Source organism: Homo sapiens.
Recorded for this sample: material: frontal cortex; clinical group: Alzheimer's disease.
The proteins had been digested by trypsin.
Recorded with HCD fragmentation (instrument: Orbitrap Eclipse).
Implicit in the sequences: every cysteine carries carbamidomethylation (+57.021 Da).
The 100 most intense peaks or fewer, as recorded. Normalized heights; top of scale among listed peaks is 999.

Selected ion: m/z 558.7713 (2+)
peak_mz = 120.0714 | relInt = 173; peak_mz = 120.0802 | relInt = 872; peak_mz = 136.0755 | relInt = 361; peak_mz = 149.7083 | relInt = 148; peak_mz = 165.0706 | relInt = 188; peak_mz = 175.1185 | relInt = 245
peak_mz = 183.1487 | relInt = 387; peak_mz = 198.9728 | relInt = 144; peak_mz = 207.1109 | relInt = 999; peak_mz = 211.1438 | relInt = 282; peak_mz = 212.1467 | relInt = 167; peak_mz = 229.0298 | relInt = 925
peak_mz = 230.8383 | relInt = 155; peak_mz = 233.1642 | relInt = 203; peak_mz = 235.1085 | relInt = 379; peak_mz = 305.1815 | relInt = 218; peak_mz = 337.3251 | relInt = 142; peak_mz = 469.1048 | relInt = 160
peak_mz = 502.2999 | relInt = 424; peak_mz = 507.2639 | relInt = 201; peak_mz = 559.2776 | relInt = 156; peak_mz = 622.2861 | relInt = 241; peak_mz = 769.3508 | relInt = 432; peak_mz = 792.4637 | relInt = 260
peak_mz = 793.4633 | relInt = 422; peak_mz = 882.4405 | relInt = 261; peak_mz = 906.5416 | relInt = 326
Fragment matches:
305.1815: y3 +TGK
507.2639: y5 +MA
622.2861: y6 +D
769.3508: y7 +F
882.4405: y8 +L
235.1085: b2 +SF
207.1109: a2
120.0802: imm. F
Top candidate: SFLFDMATGK (99%)
Formula: C51H77N11O15S; Calculated mass: 1115.5321 Da; Error: -3.7 ppm; Share of listed intensity explained: 41%; Protein: WD repeat-containing protein 13 (WDR13, Q9H1Z4); Location: 330-339; Measured neutral mass: 1115.528 Da; Order taken from the database: S1-F2, M6-A7, T8-K10